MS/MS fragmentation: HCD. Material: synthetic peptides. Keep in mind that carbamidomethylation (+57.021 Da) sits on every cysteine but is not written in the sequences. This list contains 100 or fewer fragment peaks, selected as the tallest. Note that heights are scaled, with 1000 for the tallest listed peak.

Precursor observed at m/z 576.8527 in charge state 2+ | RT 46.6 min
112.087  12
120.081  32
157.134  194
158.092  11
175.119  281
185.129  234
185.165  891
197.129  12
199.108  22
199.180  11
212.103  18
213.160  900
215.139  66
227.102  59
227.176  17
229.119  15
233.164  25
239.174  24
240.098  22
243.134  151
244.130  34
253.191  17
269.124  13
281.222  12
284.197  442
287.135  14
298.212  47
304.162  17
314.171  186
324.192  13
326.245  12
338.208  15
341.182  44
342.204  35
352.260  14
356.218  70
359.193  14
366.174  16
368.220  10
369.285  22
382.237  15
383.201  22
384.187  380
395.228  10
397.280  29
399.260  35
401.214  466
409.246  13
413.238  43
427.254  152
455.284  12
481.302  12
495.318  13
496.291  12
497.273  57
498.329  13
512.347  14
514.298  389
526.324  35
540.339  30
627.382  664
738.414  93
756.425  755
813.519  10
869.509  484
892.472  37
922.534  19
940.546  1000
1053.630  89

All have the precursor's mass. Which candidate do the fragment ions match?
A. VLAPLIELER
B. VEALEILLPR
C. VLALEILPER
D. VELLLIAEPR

Choose C, VLALEILPER.

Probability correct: 0.99
Fragment annotation:
175.119 → y1
304.162 → y2
401.214 → y3
514.298 → y4
627.382 → y5
756.425 → y6
869.509 → y7
940.546 → y8
1053.630 → y9
213.160 → b2
284.197 → b3
397.280 → b4
526.324 → b5
158.092 → y1-NH3
287.135 → y2-NH3
383.201 → y3-H2O
384.187 → y3-NH3
496.291 → y4-H2O
497.273 → y4-NH3
738.414 → y6-H2O
922.534 → y8-H2O
185.165 → a2
369.285 → a4
498.329 → a5
157.134 → internal-LA-CO
185.129 → internal-LA
199.108 → internal-PE-CO
199.180 → internal-IL-CO
215.139 → internal-LE-CO
227.102 → internal-PE
227.176 → internal-IL
243.134 → internal-LE
298.212 → internal-LAL
314.171 → internal-ALE
338.208 → internal-LEI-H2O
356.218 → internal-LEI
427.254 → internal-LALE
112.087 → imm. R-NH3